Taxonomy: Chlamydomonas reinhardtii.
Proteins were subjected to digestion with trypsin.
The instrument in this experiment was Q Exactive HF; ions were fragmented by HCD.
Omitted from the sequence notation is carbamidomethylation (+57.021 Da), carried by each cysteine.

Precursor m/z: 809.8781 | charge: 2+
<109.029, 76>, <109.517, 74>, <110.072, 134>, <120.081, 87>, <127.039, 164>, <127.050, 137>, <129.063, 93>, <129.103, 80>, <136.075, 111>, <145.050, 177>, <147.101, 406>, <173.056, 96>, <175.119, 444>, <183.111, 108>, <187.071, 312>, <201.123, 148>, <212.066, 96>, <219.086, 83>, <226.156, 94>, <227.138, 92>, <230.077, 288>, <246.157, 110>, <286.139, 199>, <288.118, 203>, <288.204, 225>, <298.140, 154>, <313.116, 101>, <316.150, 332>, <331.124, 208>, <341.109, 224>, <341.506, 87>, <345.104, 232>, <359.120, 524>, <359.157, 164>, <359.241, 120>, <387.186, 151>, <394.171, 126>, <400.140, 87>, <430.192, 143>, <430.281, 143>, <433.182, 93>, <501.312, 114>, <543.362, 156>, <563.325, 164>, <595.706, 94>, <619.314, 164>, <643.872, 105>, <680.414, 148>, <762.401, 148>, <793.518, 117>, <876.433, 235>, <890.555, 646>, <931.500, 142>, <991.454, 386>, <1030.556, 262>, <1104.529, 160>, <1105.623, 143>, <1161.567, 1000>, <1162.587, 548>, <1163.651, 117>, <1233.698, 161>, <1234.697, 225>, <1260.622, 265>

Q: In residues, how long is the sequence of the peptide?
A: It has 15 residues.

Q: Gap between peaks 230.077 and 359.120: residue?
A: Taking the difference yields 129.043, in agreement with glutamate (E), residue mass 129.043.

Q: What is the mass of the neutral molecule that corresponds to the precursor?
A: Result 1617.742 Da; calc: (m/z − 1.00728) × 2.

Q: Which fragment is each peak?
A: y1 at 175.119; y2 at 288.204; y4 at 501.312; y6 at 762.401; y7 at 876.433; y8 at 991.454; y9 at 1104.529; y10 at 1161.567; y11 at 1260.622; b2 at 173.056; b3 at 230.077; b4 at 359.120; b3-18 at 212.066; b4-18 at 341.109; a4 at 331.124; internal GEV at 286.139

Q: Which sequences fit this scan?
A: N(deam)GGEVGLDNTCNVLR
Confidence in the match: 98%
Other candidates: none